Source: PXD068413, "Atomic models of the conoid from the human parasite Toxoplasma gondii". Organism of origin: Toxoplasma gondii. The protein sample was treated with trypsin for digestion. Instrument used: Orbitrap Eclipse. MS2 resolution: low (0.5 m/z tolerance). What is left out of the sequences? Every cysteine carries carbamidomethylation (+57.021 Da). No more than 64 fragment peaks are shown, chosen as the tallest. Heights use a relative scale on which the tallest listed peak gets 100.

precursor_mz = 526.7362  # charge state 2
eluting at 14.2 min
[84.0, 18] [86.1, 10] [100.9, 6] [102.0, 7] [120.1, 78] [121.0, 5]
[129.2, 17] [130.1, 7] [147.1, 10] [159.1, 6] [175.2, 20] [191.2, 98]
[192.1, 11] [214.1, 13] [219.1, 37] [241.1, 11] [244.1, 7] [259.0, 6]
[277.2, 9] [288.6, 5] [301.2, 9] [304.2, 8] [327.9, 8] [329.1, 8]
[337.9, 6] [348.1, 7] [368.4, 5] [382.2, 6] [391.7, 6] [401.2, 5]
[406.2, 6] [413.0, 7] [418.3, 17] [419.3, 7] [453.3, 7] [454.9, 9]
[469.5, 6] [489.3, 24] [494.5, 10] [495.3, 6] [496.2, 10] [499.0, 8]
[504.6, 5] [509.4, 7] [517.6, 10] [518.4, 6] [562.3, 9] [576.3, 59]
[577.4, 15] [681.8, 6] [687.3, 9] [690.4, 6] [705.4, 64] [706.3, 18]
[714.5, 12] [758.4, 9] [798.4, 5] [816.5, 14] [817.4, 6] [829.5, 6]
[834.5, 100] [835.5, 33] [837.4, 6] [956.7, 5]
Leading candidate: AFEESANER, very strong
PTMs: none; Chemical formula: C43H65N13O18; Monoisotopic mass: 1051.4571 Da; Mass error: +0.8 ppm; Intensity explained: 62%; Backbone bonds with an ion: 7 of 8; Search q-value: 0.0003
Identified fragments:
- y1, 175.2
- y2, 304.2
- y3, 418.3
- y4, 489.3
- y5, 576.3
- y6, 705.4
- y7, 834.5
- b2, 219.1
- b3, 348.1
- y3-NH3, 401.2
- y6-H2O, 687.3
- y7-H2O, 816.5
- a2, 191.2
- imm. F, 120.1
- y5 isotope, 577.4
- y6 isotope, 706.3
- y7 isotope, 835.5